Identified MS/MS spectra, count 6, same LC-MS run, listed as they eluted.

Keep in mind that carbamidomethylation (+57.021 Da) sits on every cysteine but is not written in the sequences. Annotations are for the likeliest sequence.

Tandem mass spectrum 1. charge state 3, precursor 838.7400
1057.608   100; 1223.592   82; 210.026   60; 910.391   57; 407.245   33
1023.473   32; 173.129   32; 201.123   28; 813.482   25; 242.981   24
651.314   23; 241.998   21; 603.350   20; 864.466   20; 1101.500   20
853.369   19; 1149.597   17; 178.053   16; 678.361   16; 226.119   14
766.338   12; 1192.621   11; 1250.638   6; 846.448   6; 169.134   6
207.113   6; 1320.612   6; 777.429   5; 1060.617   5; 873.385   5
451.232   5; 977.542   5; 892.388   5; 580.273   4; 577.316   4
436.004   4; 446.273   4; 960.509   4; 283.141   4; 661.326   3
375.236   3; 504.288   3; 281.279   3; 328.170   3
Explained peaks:
446.273: y4
577.316: y5
678.361: y6
777.429: y7
864.466: y8
977.542: y9
1149.597: y11
1250.638: y12
873.385: b8
1101.500: b10
661.326: y6-NH3
846.448: y8-H2O
960.509: y9-NH3
226.119: b2-H2O
Candidates, best first:
#1 KDCLANNGLDYTGDLSVTMNGKK (fairly high, 90%)

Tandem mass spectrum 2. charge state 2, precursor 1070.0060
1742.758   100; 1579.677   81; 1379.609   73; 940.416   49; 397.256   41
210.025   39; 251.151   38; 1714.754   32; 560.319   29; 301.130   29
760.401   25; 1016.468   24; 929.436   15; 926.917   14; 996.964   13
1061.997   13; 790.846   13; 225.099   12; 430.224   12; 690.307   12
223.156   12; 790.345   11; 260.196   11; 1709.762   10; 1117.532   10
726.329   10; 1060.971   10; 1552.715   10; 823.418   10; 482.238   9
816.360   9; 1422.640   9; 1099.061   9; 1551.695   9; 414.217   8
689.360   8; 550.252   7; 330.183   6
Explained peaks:
260.196: y2
397.256: y3
560.319: y4
689.360: y5
760.401: y6
1709.762: y14
430.224: b3
816.360: b6
929.436: b7
1016.468: b8
1117.532: b9
1379.609: b11
690.307: b11++
1579.677: b13
790.345: b13++
1742.758: b14
940.416: b15++
996.964: b16++
550.252: b9-H2O++
1551.695: a13
1714.754: a14
223.156: internal HL-CO
251.151: internal HL
301.130: internal YH
414.217: internal YHL
790.846: b13++ iso1
Candidates, best first:
#1 CLRPCEISTFDAEYHLK (high, 99%)

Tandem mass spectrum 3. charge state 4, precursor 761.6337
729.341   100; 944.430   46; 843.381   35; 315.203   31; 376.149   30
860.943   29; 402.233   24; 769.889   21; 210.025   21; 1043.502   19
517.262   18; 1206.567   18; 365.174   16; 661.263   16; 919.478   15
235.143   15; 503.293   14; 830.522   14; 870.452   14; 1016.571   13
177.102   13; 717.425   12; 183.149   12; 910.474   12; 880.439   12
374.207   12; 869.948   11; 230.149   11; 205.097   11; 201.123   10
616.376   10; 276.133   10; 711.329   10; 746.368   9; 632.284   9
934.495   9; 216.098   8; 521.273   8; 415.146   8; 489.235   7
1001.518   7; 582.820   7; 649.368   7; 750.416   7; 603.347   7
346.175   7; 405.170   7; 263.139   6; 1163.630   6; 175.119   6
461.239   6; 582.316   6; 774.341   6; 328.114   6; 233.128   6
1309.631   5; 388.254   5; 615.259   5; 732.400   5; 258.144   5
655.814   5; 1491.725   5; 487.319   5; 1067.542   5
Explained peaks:
315.203: y3
402.233: y4
517.262: y5
632.284: y6
729.341: y7
365.174: y7++
843.381: y8
944.430: y9
1043.502: y10
1206.567: y11
230.149: b2
603.347: b5
750.416: b6
1163.630: b10
582.316: b10++
769.889: b13++
869.948: b15++
919.478: b16++
201.123: y2-NH3
615.259: y6-NH3
711.329: y7-H2O
732.400: b6-H2O
860.943: b15-H2O++
910.474: b16-H2O++
216.098: internal TN
235.143: internal VY-CO
263.139: internal VY
328.114: internal PDD
374.207: internal PLY
376.149: internal PYD
415.146: internal PDDS
489.235: internal PYDI
521.273: internal PLYF
649.368: internal PLYFK
661.263: internal PGMPYD
582.820: b10++ iso1
870.452: b15++ iso1
Candidates, best first:
#1 KTPLYFKPGMPYDISVYVTNPDDSPAK (high, 99%)
Probably co-isolated: LPVTVNEGNVNQGELTLSLQR, charge 3, m/z 761.08; its peaks: y1 175.119, y4 503.293, y5 616.376, y6 717.425, y9 1016.571

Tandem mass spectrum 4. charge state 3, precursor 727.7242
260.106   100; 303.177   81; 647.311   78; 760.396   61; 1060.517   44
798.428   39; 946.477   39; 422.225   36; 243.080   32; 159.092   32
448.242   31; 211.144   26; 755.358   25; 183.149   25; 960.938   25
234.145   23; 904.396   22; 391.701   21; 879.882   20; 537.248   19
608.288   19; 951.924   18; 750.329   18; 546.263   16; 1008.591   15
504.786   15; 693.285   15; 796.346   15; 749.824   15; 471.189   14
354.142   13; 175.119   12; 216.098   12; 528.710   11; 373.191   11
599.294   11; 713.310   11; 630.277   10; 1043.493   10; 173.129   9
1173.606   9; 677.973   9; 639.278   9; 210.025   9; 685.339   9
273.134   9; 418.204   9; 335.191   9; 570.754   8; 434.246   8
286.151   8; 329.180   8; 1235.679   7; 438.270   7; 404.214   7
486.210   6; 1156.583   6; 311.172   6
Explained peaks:
175.119: y1
303.177: y2
418.204: y3
546.263: y4
647.311: y5
760.396: y6
946.477: y7
1060.517: y8
1173.606: y9
685.339: b6
798.428: b7
448.242: b8++
504.786: b9++
1235.679: b11
286.151: y2-NH3
630.277: y5-NH3
1043.493: y8-NH3
1156.583: y9-NH3
183.149: internal LP-CO
211.144: internal LP
438.270: internal PIIN
486.210: internal HNYA
159.092: imm. W
Candidates, best first:
#1 AKHNYALPIINWLTQDQR (high, 99%)

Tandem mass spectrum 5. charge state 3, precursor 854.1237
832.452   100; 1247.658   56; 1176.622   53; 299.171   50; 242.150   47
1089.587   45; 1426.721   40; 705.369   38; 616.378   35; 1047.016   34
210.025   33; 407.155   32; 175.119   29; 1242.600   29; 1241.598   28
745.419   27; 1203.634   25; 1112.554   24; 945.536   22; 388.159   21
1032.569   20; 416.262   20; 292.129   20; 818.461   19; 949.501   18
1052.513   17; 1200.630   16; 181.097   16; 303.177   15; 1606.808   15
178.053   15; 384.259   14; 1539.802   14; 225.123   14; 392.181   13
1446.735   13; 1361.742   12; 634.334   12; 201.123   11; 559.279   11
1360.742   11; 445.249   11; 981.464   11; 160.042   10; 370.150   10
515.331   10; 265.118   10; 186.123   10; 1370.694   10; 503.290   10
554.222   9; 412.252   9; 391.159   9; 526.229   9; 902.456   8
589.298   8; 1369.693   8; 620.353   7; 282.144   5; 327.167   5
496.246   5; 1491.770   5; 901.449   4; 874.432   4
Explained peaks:
175.119: y1
303.177: y2
416.262: y3
515.331: y4
616.378: y5
745.419: y6
832.452: y7
945.536: y8
1032.569: y9
1089.587: y10
1176.622: y11
1247.658: y12
1360.742: y13
1491.770: y14
1606.808: y15
242.150: b2
299.171: b3
412.252: b4
1200.630: b11
225.123: b2-NH3
282.144: b3-NH3
384.259: a4
201.123: internal VT
1361.742: y13 iso1
Candidates, best first:
#1 IQGIVDVTKDMIASGSLSETVIQR (high, 99%)

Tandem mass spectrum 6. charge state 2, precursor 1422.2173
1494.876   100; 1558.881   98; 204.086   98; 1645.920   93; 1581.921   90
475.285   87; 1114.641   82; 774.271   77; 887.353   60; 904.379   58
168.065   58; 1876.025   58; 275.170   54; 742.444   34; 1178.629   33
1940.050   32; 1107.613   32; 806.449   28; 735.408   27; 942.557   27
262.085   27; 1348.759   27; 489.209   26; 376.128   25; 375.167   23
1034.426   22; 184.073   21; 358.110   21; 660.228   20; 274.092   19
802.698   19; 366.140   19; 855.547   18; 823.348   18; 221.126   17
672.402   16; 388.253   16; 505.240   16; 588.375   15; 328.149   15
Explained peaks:
275.170: y3
388.253: y4
475.285: y5
588.375: y6
735.408: y7
806.449: y8
1107.613: y11
1178.629: y12
1348.759: y14
1558.881: y16
1645.920: y17
1940.050: y19
904.379: b8
742.444: y8-CH4SO
942.557: y10-CH4SO
1114.641: y12-CH4SO
1494.876: y16-CH4SO
1581.921: y17-CH4SO
660.228: b6-NH3
774.271: b7-NH3
887.353: b8-NH3
1034.426: b9-NH3
262.085: internal NM(ox)
375.167: internal M(ox)NI
376.128: internal NM(ox)N
489.209: internal NM(ox)NI
Candidates, best first:
#1 ANTENM(ox)NIFFSPLGIATSLAM(ox)LSLGAK (fairly high, 90%)

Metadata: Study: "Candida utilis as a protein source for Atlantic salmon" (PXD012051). The sample was sourced from Salmo salar. Experimental condition: material: blood plasma. The digest was prepared with trypsin. The peptides were measured on Q Exactive.